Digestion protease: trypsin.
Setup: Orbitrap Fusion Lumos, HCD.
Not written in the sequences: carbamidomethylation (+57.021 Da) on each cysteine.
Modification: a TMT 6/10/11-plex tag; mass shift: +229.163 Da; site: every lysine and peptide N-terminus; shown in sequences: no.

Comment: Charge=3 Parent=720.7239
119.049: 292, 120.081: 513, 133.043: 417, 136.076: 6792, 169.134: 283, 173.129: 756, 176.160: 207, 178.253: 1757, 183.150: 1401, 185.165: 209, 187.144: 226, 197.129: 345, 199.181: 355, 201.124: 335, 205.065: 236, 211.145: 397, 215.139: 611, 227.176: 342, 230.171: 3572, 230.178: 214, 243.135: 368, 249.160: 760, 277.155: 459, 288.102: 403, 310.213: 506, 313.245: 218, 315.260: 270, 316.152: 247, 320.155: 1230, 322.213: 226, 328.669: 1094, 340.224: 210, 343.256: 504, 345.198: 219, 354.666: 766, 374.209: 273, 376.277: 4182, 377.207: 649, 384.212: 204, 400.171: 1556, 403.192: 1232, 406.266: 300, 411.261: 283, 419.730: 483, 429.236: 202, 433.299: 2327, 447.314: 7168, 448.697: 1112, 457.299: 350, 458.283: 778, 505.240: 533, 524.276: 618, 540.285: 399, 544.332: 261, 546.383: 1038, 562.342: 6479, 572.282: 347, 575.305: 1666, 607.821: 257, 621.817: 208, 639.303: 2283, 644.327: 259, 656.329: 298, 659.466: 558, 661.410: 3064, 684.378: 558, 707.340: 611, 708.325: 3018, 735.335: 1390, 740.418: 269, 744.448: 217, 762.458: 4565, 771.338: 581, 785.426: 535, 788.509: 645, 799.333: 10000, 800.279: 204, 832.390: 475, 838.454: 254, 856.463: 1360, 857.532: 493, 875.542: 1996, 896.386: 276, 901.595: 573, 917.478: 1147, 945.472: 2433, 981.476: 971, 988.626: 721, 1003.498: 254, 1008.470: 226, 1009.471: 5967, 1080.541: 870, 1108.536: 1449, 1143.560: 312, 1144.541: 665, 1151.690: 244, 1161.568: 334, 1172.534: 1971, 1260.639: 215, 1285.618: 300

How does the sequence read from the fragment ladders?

Precursor neutral mass is 2159.150 Da (m/z 720.7239, charge state 3+).

y ladder, starting at 19.018 for water plus a proton, read from the C-terminus:
y1 376.277: +357.259 = K(+229.16)
y2 447.314: +71.037 = A
y3 562.342: +115.028 = D
y4 661.410: +99.068 = V
y5 762.458: +101.048 = T
y6 875.542: +113.084 = L/I
y7 988.626: +113.084 = L/I
y8 1151.690: +163.064 = Y
Whole peptide (MH+) minus the last y ion: 1008.47 = an unresolved gap

b series, reading in from the N-terminus, initial value a proton (1.007):
b1 377.207: +376.200 = M(+15.99) with the terminal +229.16
b2 524.276: +147.069 = F
b3 639.303: +115.027 = D
b4 799.333: +160.030 = C(+57.02)
b5 896.386: +97.053 = P
b6 1009.471: +113.085 = L/I
b7 1172.534: +163.063 = Y
b8 1285.618: +113.084 = L/I

Peptide: M(ox)FDCPLYILTVDAK | calculated mass: 2159.141 Da. The masses do not tell L from I, so that choice is not read from the ladders.

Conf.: 0.99
Fragment assignments: {"b4+": 799.33, "y2+": 447.31, "imm Y": 136.08, "y3+": 562.34, "b6+": 1009.47, "y5+": 762.46, "y1+": 376.28, "whole tag": 230.17, "y4+": 661.41, "b6-CH4SO+": 945.47, "b3+": 639.30, "y6+": 875.54, "b7+": 1172.53, "b3-CH4SO+": 575.31, "b7-CH4SO+": 1108.54, "int. PL-CO": 183.15, "b4-CH4SO+": 735.34, "a6+": 981.48, "int. LY-CO": 249.16, "int. TV-CO": 173.13, "y7+": 988.63, "a7+": 1144.54, "b1+": 377.21, "b2+": 524.28, "int. LT": 215.14, "a4+": 771.34, "imm F": 120.08, "y6-H2O+": 857.53, "b5-CH4SO+": 832.39, "int. LY": 277.16, "imm C(cam)": 133.04, "int. PL": 211.15, "int. IL-CO": 199.18, "int. LT-H2O": 197.13, "int. IL": 227.18, "int. TV": 201.12, "b8+": 1285.62, "b5+": 896.39, "int. PLY": 374.21, "y3-H2O+": 544.33, "int. TVD": 316.15, "y8+": 1151.69, "int. LT-CO": 187.14, "y5-H2O+": 744.45, "int. LTVD": 429.24}